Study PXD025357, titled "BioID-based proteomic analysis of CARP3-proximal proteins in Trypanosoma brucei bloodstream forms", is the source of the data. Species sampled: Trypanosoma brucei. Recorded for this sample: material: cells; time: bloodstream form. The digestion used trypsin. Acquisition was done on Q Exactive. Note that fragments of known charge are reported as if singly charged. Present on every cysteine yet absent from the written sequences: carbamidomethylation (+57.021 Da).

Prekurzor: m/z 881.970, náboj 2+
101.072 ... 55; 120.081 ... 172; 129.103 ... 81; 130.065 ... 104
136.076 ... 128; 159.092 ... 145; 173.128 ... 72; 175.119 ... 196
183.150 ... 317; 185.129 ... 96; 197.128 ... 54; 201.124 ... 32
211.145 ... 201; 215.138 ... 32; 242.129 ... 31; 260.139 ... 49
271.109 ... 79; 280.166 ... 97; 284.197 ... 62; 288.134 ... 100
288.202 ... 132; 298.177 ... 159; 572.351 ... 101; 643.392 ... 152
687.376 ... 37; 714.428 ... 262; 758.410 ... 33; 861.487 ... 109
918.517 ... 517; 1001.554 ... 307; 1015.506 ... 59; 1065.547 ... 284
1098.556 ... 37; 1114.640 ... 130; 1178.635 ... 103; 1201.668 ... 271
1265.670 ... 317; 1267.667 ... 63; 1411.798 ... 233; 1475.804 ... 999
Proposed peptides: {"WTPLSLM(+15.99)GFAAGNLLR": "99%"}
Peak labels: {"immonium F": 120.081, "immonium W": 159.092, "internal LS-CO": 173.128, "y1+": 175.119, "internal PL-CO": 183.150, "internal LS": 201.124, "internal PL": 211.145, "a2+": 260.139, "internal PLS-H2O": 280.166, "b2+": 288.134, "y2+": 288.202, "internal PLS": 298.177, "y5+": 572.351, "y6+": 643.392, "y7+": 714.428, "y8+": 861.487, "y9+": 918.517, "y10-CH4SO+": 1001.554, "y10+": 1065.547, "y11-CH4SO+": 1114.640, "y11+": 1178.635, "y12-CH4SO+": 1201.668, "y12+": 1265.670, "y14-CH4SO+": 1411.798, "y14+": 1475.804}